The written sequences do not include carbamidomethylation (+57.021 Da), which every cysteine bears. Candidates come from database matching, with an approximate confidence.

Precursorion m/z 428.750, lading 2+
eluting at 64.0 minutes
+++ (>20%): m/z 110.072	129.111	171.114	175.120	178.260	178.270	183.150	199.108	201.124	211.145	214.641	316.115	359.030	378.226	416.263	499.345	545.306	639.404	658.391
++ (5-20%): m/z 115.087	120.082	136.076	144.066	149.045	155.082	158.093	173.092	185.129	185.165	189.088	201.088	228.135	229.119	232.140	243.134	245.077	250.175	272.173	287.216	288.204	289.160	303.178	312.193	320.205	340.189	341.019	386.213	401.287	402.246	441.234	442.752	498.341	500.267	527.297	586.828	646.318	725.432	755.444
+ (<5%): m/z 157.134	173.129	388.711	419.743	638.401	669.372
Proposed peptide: TPLELAGR
Confidence in the match: 99%
Elemental formula: C37H65N11O12; Calculated monoisotopic mass: 855.4814 Da; Intensity explained: 48%; Bonds covered: 7 of 7; Measured neutral mass: 855.485 Da; Cleavage: one end was not made by the enzyme
Assigned peaks: [(175.120, "y1"), (232.140, "y2"), (303.178, "y3"), (416.263, "y4"), (545.306, "y5"), (658.391, "y6"), (755.444, "y7"), (378.226, "y7^2"), (199.108, "b2"), (312.193, "b3"), (441.234, "b4"), (158.093, "y1-17"), (527.297, "y5-18"), (171.114, "a2"), (419.743, "parent-18^2"), (157.134, "LA-28 internal"), (183.150, "PL-28 internal"), (185.129, "LA internal"), (211.145, "PL internal"), (243.134, "LE internal"), (340.189, "PLE internal")]

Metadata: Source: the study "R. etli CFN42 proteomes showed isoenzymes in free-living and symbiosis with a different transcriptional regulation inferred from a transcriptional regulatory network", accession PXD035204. Biological source: Rhizobium etli CFN 42. Sample conditions: strain: CFN42; material: bacteroids from root nodules; setting: symbiosis with Phaseolus vulgaris; time: 18 days post-inoculation. The protease here was trypsin. Spectra were acquired by HCD fragmentation; the instrument was LTQ.